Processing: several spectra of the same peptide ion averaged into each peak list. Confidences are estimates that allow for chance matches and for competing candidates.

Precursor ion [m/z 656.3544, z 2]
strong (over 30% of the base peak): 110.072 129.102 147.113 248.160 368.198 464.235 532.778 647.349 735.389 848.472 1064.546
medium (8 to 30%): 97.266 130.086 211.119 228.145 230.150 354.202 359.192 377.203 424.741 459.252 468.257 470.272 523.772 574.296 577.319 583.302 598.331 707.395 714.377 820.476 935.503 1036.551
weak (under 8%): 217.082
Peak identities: 147.113 y1, 248.160 y2, 377.203 y3, 464.235 y4, 577.319 y5, 714.377 y6, 228.145 b2, 470.272 b4, 598.331 b5, 735.389 b6, 368.198 b6++, 848.472 b7, 424.741 b7++, 935.503 b8, 468.257 b8++, 1064.546 b9, 532.778 b9++, 583.302 b10++, 129.102 y1-H2O, 130.086 y1-NH3, 230.150 y2-H2O, 359.192 y3-H2O, 211.119 b2-NH3, 459.252 b8-H2O++, 523.772 b9-H2O++, 574.296 b10-H2O++, 707.395 a6, 820.476 a7, 1036.551 a9, 647.349 precursor-H2O++, 217.082 internal-SE, 110.072 imm. H
Best match: ARIEQHLSETK (very strong, 99%)
Mods: none; Formula: C55H94N18O19; Theoretical neutral mass: 1310.6943 Da; Bond coverage: 8 of 10; Protein: Protein YciE (yciE, P21363); Location: 40-50; Stretches of unproven order: A1-R2, I3-E4

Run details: Organism: Escherichia coli. Which fragmentation method? HCD.